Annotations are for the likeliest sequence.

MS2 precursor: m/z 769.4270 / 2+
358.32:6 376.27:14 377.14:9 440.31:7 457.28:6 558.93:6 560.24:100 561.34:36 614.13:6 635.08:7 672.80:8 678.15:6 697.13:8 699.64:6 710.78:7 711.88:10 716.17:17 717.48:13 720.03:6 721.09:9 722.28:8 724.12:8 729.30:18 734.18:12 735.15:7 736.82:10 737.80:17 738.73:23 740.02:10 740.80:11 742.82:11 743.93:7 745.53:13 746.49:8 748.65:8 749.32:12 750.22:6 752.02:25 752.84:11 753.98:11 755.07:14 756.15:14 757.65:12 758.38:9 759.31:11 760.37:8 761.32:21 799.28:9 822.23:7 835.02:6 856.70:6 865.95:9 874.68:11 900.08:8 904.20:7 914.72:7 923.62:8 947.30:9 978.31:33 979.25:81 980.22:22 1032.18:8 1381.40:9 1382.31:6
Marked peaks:
ion	m/z
y1	376.27
y3	560.24
y5	822.23
b2	457.28
b4	716.17
b6	978.31
b2-17	440.31
y3 isotope	561.34
Best hit: [+229.1629]-QVC[+57.0215]VFDPSK[+229.1629], probability 0.90
Explained intensity: 26% | Bonds covered: 4 of 8 | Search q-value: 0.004 | Measured neutral mass: 1536.839 Da

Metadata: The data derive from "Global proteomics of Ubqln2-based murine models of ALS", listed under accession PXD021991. The study's record names Homo sapiens and Mus musculus. The protease used was trypsin. For these spectra the fragmentation method was CID. The fragment scans are low resolution (about ±0.5 m/z).